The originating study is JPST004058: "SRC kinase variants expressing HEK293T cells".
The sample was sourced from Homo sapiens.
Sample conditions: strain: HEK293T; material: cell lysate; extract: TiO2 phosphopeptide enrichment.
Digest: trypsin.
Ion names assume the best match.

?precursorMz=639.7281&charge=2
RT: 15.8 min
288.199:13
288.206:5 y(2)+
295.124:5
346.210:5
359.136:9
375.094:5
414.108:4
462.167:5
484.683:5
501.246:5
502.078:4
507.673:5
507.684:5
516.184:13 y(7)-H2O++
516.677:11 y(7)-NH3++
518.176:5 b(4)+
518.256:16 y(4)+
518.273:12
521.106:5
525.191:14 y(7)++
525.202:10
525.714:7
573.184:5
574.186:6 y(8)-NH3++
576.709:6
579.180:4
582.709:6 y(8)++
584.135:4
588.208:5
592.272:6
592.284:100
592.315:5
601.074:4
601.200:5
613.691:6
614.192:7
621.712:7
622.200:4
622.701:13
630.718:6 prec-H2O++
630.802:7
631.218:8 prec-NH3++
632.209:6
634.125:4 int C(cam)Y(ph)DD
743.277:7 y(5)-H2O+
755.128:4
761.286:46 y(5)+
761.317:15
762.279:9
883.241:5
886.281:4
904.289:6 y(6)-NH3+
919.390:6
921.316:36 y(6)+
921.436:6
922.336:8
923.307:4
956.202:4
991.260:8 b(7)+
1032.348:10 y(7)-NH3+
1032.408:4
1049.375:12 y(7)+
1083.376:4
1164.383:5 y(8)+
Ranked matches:
#1 NDQC(cam)Y(ph)DDIR (almost certain, 99%)
Mods: carbamidomethylation on C4 and phosphorylation on Y5 | Chemical formula: C47H72N15O23PS | Matched intensity: 38% | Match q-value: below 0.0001 | Protein match: Coronin-1C (CORO1C, Q9ULV4) | Residues: 20-28 | Neutral mass: 1277.442 Da | Stretches of unproven order: I8-R9